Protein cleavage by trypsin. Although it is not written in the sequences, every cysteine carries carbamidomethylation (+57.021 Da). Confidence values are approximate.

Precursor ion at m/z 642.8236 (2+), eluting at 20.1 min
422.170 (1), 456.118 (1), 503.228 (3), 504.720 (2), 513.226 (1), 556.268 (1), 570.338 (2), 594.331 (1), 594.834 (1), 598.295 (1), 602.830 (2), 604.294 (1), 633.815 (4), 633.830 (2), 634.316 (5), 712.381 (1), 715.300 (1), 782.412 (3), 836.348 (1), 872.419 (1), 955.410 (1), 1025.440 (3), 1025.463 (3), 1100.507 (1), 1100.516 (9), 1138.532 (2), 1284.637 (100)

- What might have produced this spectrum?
  ALTQRPDY[Phospho]IK
How sure: confident, 99%

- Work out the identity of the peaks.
  1284.637 parent | 1100.516 y(8) | 634.316 parent-NH3^2+ | 633.815 parent-H2O^2+ | 503.228 y(3) | 782.412 b(7) | 1025.440 b(8) | 1138.532 b(9) | 504.720 b(8)-NH3^2+ | 570.338 b(5) | 456.118 int PDY[Phospho] | 715.300 y(5) | 598.295 y(9)-H2O^2+ | 513.226 b(8)^2+